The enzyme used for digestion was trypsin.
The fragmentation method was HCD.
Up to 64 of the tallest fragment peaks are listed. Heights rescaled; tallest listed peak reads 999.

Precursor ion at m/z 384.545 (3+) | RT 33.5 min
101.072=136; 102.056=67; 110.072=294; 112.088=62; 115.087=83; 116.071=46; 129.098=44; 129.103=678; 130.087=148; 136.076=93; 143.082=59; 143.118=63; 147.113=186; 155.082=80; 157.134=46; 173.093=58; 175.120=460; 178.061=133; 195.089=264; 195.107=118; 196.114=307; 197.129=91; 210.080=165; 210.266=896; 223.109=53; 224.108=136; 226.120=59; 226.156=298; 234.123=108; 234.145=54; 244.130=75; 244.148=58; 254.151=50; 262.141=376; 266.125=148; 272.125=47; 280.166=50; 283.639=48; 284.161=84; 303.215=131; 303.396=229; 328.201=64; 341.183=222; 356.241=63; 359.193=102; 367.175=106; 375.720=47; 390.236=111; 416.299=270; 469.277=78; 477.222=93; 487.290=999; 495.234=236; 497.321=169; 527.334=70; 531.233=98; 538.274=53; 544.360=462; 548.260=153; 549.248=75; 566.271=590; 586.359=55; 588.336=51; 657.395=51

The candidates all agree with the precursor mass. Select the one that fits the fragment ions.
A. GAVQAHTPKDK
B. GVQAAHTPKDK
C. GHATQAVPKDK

GHATQAVPKDK, choice C. Looking at matched b and y ions, we get 6 for A, 6 for B and 13 for C.

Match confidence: very high
Matched peaks: 101.072 immonium Q | 110.072 immonium H | 129.103 y(1)-H2O | 130.087 y(1)-NH3 | 147.113 y(1) | 195.089 b(2) | 244.130 y(2)-H2O | 244.148 y(4)++ | 262.141 y(2) | 266.125 b(3) | 283.639 b(6)++ | 341.183 internal-PKD | 367.175 b(4) | 390.236 y(3) | 469.277 y(4)-H2O | 477.222 b(5)-H2O | 487.290 y(4) | 495.234 b(5) | 538.274 a(6) | 548.260 b(6)-H2O | 549.248 b(6)-NH3 | 566.271 b(6) | 586.359 y(5) | 657.395 y(6)